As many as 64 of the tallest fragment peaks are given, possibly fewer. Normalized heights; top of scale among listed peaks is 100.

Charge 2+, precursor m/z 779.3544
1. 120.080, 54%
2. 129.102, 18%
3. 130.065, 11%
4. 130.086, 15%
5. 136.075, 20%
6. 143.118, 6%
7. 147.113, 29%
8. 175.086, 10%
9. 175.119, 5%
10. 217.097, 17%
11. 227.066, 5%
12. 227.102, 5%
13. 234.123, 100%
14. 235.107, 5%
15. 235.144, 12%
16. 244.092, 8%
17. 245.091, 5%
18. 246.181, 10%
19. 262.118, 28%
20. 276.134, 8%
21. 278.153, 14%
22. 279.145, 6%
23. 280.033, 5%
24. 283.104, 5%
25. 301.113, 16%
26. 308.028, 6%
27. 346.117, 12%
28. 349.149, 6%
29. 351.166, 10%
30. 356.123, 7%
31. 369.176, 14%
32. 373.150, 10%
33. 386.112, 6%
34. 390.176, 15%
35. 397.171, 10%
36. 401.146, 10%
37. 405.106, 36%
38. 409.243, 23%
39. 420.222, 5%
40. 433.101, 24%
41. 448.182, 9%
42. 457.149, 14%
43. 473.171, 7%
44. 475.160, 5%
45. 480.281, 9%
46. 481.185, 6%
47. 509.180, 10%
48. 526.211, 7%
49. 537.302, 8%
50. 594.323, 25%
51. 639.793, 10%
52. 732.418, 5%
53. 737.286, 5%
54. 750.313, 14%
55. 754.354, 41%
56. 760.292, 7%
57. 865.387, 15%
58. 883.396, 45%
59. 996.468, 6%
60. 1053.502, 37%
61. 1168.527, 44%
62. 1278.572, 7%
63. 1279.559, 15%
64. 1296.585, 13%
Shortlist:
* NFQN(deam)GIEC(cam)GGAYVK: near certain
Formula: C67H100N18O23S
Precursor error: +0.8 ppm
Matched intensity: 68%
Cleavages seen: 11 of 13
Taxon: Homo sapiens
Precursor neutral mass: 1556.694 Da
Order not shown by the fragments: N1-F2, G5-I6
Peak identities: Imm-F at 120.080; y1-18 at 129.102; y1-17 at 130.086; Imm-Y at 136.075; y1 at 147.113; a2 at 234.123; AY internal at 235.107; QN(deam) internal at 244.092; b2-17 at 245.091; y2 at 246.181; b2 at 262.118; FQ internal at 276.134; QN(deam)G internal at 301.113; C(cam)GGA internal at 346.117; GGAY internal at 349.149; b3-17 at 373.150; b3 at 390.176; y3 at 409.243; FQN(deam)G internal at 448.182; y4 at 480.281; y5 at 537.302; y6 at 594.323; y12-18(2+) at 639.793; y7 at 754.354; y8-18 at 865.387; y8 at 883.396; y10 at 1053.502; y11 at 1168.527; y12-18 at 1278.572; y12-17 at 1279.559; y12 at 1296.585

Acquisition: Source organism: Homo sapiens. Recorded for this sample: clinical group: histologically normal; time: adult; material: B cells; extract: basic reversed-phase peptide fractionation; method: basic reversed-phase fractionation, LTQ Orbitrap Elite; fraction: 24. Fragmentation type: HCD.